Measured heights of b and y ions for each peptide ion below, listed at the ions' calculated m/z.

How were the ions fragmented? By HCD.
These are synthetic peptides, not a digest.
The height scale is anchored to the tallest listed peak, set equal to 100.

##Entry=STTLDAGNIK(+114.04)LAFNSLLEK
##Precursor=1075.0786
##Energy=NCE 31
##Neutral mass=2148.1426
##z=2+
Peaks
147.11 <16> <y1>
276.16 <33> <y2>
290.13 <20> <b3>
389.24 <48> <y3>
403.22 <9> <b4>
502.32 <9> <y4>
518.25 <24> <b5>
589.36 <26> <y5>
703.40 <40> <y6>
760.35 <16> <b8>
780.94 <9> <y13^2+>
816.46 <16> <y14^2+>
850.47 <62> <y7>
873.43 <43> <b9>
873.97 <16> <y15^2+>
921.50 <100> <y8>
930.51 <19> <y16^2+>
1034.59 <100> <y9>
1115.57 <14> <b10>
1276.73 <99> <y10>
1389.81 <30> <y11>
1503.85 <23> <y12>
1560.87 <61> <y13>
1631.91 <17> <y14>
1746.94 <18> <y15>

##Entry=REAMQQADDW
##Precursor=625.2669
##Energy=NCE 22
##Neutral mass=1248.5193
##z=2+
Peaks
205.10 <58> <y1>
286.15 <4> <b2>
320.12 <43> <y2>
357.19 <8> <b3>
372.68 <8> <b6^2+>
408.20 <11> <b7^2+>
435.15 <13> <y3>
465.71 <6> <b8^2+>
488.23 <23> <b4>
506.19 <15> <y4>
523.22 <17> <b9^2+>
616.29 <75> <b5>
634.25 <19> <y5>
744.35 <43> <b6>
762.31 <8> <y6>
815.38 <43> <b7>
893.35 <4> <y7>
930.41 <58> <b8>
1045.44 <100> <b9>

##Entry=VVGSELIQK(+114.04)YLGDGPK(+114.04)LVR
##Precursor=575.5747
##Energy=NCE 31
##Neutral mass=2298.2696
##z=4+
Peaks
175.12 <32> <y1>
199.14 <76> <b2>
256.17 <6> <b3>
274.19 <21> <y2>
363.73 <39> <y5^2+>
387.27 <19> <y3>
392.25 <66> <y6^2+>
449.76 <14> <y7^2+>
478.27 <32> <y8^2+>
534.81 <19> <y9^2+>
572.32 <9> <y13^3+>
585.32 <15> <b6>
610.02 <5> <y14^3+>
616.34 <27> <b10^2+>
653.03 <5> <y15^3+>
682.04 <10> <y16^3+>
701.05 <37> <y17^3+>
701.39 <52> <b12^2+>
726.46 <25> <y5>
734.07 <11> <y18^3+>
737.41 <67> <y11^2+>
783.48 <64> <y6>
801.44 <78> <y12^2+>
857.98 <89> <y13^2+>
898.51 <25> <y7>
914.53 <33> <y14^2+>
955.53 <100> <y8>
979.05 <9> <y15^2+>
1051.07 <8> <y17^2+>
1068.62 <38> <y9>
1231.68 <19> <y10>

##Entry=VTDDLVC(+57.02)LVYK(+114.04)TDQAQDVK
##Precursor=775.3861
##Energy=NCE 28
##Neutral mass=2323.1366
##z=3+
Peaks
147.11 <22> <y1>
201.12 <80> <b2>
246.18 <34> <y2>
316.15 <11> <b3>
361.21 <19> <y3>
431.18 <28> <b4>
489.27 <16> <y4>
544.26 <41> <b5>
560.30 <27> <y5>
573.79 <24> <y9^2+>
643.33 <13> <b6>
655.32 <46> <y10^2+>
688.36 <32> <y6>
704.86 <21> <y11^2+>
761.38 <14> <b12^2+>
803.39 <52> <y7>
841.41 <70> <y13^2+>
890.95 <48> <y14^2+>
904.44 <100> <y8>
916.44 <21> <b8>
918.45 <4> <b15^2+>
947.49 <21> <y15^2+>
1005.00 <17> <y16^2+>
1015.51 <11> <b9>
1062.52 <67> <y17^2+>
1113.04 <50> <y18^2+>
1146.57 <50> <y9>
1309.64 <98> <y10>
1408.71 <32> <y11>
1521.76 <14> <b12>
1681.82 <18> <y13>

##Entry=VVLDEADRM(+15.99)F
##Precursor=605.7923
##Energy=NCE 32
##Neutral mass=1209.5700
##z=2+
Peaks
166.09 <7> <y1>
199.14 <92> <b2>
312.23 <3> <b3>
313.12 <3> <y2>
469.22 <11> <y3>
584.25 <11> <y4>
655.29 <27> <y5>
784.33 <46> <y6>
899.36 <78> <y7>
1012.44 <100> <y8>
1111.51 <7> <y9>

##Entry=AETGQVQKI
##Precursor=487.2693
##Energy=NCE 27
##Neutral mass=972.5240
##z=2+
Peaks
132.10 <7> <y1>
201.09 <69> <b2>
260.20 <36> <y2>
302.13 <8> <b3>
308.19 <2> <y5^2+>
359.16 <1> <b4>
387.23 <16> <y7^2+>
388.26 <16> <y3>
421.72 <2> <b8^2+>
451.75 <2> <y8^2+>
487.21 <6> <b5>
487.32 <16> <y4>
586.28 <8> <b6>
615.38 <6> <y5>
672.40 <36> <y6>
714.34 <6> <b7>
773.45 <100> <y7>
842.44 <3> <b8>
902.49 <4> <y8>

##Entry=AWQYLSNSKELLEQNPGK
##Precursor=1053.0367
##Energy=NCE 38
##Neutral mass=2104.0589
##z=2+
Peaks
147.11 <11> <y1>
204.13 <26> <y2>
258.12 <51> <b2>
301.19 <100> <y3>
386.18 <56> <b3>
415.23 <16> <y4>
543.29 <7> <y5>
549.25 <18> <b4>
662.33 <4> <b5>
672.33 <14> <y6>
749.36 <2> <b6>
785.42 <10> <y7>
898.50 <7> <y8>
950.44 <1> <b8>
1027.54 <7> <y9>
1155.64 <4> <y10>
1207.57 <5> <b10>
1242.67 <5> <y11>
1320.66 <4> <b11>
1356.71 <2> <y12>
1443.74 <4> <y13>
1556.83 <2> <y14>

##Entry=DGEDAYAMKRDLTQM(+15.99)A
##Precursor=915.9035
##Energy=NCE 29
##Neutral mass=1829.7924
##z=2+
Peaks
237.09 <83> <y2>
302.10 <50> <b3>
365.15 <50> <y3>
417.13 <50> <b4>
488.16 <83> <b5>
651.23 <33> <b6>
672.33 <50> <y11^2+>
707.84 <100> <y12^2+>
722.26 <33> <b7>
765.36 <67> <y13^2+>
797.86 <83> <b14^2+>
850.41 <83> <y7>
978.50 <50> <y8>
1109.54 <83> <y9>
1180.58 <83> <y10>
1252.53 <33> <b11>
1343.64 <33> <y11>

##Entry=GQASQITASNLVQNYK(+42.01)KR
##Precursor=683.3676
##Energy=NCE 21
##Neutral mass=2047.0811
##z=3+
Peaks
186.09 <24> <b2>
257.12 <12> <b3>
344.16 <4> <b4>
472.22 <4> <b5>
585.30 <4> <b6>
602.84 <2> <y9^2+>
646.36 <5> <y10^2+>
681.88 <9> <y11^2+>
686.35 <1> <b7>
732.40 <46> <y12^2+>
788.94 <41> <y13^2+>
852.97 <26> <y14^2+>
896.49 <64> <y15^2+>
932.01 <100> <y16^2+>